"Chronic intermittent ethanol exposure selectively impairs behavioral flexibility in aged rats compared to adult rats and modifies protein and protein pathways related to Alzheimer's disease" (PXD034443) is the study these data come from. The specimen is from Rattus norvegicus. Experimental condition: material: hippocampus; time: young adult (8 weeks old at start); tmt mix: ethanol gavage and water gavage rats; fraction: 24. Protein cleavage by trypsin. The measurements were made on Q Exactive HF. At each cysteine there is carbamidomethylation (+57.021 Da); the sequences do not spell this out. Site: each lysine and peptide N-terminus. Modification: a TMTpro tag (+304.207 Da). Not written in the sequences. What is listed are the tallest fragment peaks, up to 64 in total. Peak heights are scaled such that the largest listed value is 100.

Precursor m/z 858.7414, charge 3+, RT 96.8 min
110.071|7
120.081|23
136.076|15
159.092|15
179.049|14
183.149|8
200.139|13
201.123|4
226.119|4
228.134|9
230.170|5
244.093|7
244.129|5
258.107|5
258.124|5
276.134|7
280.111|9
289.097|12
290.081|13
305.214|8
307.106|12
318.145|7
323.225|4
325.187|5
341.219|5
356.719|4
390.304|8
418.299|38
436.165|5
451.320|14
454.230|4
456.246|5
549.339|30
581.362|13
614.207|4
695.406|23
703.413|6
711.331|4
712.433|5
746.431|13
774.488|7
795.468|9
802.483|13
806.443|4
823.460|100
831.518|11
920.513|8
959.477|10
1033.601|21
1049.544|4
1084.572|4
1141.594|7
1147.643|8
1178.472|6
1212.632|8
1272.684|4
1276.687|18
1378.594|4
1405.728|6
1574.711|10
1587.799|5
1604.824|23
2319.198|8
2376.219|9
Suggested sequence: LYNQPINEEQAWAVCFQC - 99%
Elemental formula: C108[13C]7H169N27[15N]2O34S2
Calculated mass: 2573.2004 Da
Mass error: +0.8 ppm
Bonds covered: 13 of 17
Observed mass: 2573.202 Da
Peptide ends: one end was not made by the enzyme
Order not fixed by the main ion series: Q10-A11, W12-V14, C15-F16
Explained peaks: 179.05: y1 +C | 307.11: y2 +Q | 614.21: y4 +CF | 418.30: b1 +L | 581.36: b2 +Y | 695.41: b3 +N | 823.46: b4 +Q | 920.51: b5 +P | 1033.60: b6 +I | 1147.64: b7 +N | 1276.69: b8 +E | 1405.73: b9 +E | 1604.82: b11 +QA | 289.10: y2-H2O | 290.08: y2-NH3 | 436.17: y3-H2O | 806.44: b4-NH3 | 1587.80: b11-NH3 | 390.30: a1 | 795.47: a4 | 200.14: internal IN-CO | 226.12: internal QP | 228.13: internal IN | 244.09: internal NE | 258.11: internal EQ | 258.12: internal AW | 276.13: internal FQ | 325.19: internal PIN | 454.23: internal PINE | 711.33: internal PINEEQ | 120.08: immonium F | 136.08: immonium Y | 159.09: immonium W | 305.21: cleaved tag